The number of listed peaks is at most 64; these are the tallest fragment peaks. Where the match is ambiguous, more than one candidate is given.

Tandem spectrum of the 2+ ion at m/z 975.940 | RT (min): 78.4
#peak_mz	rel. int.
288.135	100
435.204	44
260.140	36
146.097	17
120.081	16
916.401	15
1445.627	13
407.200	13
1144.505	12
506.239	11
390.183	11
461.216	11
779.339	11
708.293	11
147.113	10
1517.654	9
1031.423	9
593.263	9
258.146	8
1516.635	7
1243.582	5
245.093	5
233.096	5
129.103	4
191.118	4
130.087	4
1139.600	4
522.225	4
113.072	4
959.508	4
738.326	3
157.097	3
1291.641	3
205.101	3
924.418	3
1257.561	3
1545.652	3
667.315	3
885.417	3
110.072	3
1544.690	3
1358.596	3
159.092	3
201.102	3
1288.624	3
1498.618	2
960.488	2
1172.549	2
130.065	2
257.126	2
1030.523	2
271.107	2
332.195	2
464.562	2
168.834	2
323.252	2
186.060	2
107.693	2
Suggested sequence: (+26)-FNFASDVLDHWADMEK
Chance of being right: 90%
Monoisotopic mass: 1949.8618 Da
Intensity explained: 75%
Bonds covered: 13 of 15
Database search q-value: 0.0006
Observed mass: 1949.865 Da
What each peak is: 147.113 is y1 | 407.200 is y3 | 522.225 is y4 | 779.339 is y6 | 916.401 is y7 | 1031.423 is y8 | 1144.505 is y9 | 1243.582 is y10 | 1445.627 is y12 | 288.135 is b2 | 435.204 is b3 | 506.239 is b4 | 593.263 is b5 | 708.293 is b6 | 1172.549 is b10 | 1358.596 is b11 | 1544.690 is b13 | 129.103 is y1-H2O | 130.087 is y1-NH3 | 258.146 is y2-H2O | 271.107 is b2-NH3 | 146.097 is a1 | 260.140 is a2 | 110.072 is H immonium | 120.081 is F immonium | 159.092 is W immonium

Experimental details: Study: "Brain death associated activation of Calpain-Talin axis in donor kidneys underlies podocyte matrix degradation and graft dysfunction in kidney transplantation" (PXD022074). organism=Homo sapiens. Conditions of this sample: run type: fraction series; material: kidney cortex biopsy, pooled; fraction: gel slice 12. The peptides come from proteins digested with trypsin. Instrument used: Q Exactive HF.